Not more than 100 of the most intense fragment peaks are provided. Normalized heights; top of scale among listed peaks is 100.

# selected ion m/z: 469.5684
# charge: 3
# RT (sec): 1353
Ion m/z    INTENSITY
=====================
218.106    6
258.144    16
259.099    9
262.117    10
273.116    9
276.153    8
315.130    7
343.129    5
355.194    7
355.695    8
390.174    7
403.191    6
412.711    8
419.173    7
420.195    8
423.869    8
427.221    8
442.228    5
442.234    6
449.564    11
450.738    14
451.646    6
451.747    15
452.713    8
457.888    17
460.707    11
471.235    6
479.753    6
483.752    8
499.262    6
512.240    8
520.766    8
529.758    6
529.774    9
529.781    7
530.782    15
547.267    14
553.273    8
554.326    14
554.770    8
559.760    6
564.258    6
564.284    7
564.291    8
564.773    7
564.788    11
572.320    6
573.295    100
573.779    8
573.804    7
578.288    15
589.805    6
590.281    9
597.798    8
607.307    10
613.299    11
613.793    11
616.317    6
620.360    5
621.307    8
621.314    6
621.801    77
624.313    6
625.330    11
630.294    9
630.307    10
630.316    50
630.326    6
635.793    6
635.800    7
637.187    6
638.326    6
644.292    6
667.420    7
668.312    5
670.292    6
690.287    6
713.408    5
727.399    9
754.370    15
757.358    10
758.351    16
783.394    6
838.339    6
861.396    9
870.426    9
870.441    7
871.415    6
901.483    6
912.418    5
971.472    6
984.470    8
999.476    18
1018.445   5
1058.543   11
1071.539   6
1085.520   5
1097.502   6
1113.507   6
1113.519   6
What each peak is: 258.144 = y2-H2O, 262.117 = b2, 276.153 = y2, 442.228 = y7-NH3^2, 450.738 = y7^2, 512.240 = internal PREE, 520.766 = y9-H2O^2, 529.774 = y9^2, 564.291 = y10-H2O^2, 564.788 = y10-NH3^2, 573.295 = y10^2, 621.307 = y11-H2O^2, 621.801 = y11-NH3^2, 625.330 = internal PREEI, 630.294 = y5-NH3, 630.316 = y11^2, 754.370 = internal PREEIE, 871.415 = b8-H2O, 1018.445 = b9, 1058.543 = y9, 1113.519 = b10-H2O
Peptide: FNSGTPREEIEK
Posterior probability: 0.99
Elemental formula: C60H95N17O22
Calculated monoisotopic mass: 1405.6838 Da
Error: -0.3 ppm
Intensity explained: 39%
Bond coverage: 6 of 11
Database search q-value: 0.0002
From protein: Uncharacterized protein (NEF87_002620, A0ABY6HS47)

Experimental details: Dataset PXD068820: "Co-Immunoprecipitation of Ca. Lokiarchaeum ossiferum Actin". In terms of species, the sample is from Candidatus Lokiarchaeum ossiferum. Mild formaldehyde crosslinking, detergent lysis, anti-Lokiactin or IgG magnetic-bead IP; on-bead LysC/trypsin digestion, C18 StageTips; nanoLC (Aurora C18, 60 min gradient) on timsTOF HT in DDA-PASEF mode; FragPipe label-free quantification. The protease here was trypsin. Spectra were acquired on timsTOF HT.